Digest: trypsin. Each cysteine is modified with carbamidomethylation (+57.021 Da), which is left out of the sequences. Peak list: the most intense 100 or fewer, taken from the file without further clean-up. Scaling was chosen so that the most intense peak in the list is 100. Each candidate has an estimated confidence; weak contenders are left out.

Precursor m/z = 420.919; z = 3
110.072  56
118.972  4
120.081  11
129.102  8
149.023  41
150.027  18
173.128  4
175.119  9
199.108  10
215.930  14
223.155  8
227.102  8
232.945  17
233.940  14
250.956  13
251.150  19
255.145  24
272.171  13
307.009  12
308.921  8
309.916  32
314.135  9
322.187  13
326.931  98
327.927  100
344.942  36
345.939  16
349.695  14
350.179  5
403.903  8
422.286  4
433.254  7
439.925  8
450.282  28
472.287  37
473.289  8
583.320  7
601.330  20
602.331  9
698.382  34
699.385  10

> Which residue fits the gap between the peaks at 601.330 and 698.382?
Subtraction gives 97.052, which matches the residue mass of proline (P) (97.053).

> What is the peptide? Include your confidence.
#1 KALHIPESLPR, probability 0.99

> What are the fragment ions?
175.119: y1 +R, 272.171: y2 +P, 472.287: y4 +SL, 601.330: y5 +E, 698.382: y6 +P, 349.695: y6(2+), 450.282: b4, 255.145: y2-NH3, 583.320: y5-H2O, 433.254: b4-NH3, 422.286: a4, 314.135: internal PES, 322.187: internal ALH, 110.072: immonium H, 473.289: y4 13C, 602.331: y5 13C, 699.385: y6 13C

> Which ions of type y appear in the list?
y1, y2, y4, y5 and y6.

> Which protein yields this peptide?
Carboxypeptidase (Ctsa, A6JXC2), residues 361 to 371 (not unique: other genes encoding it, 1).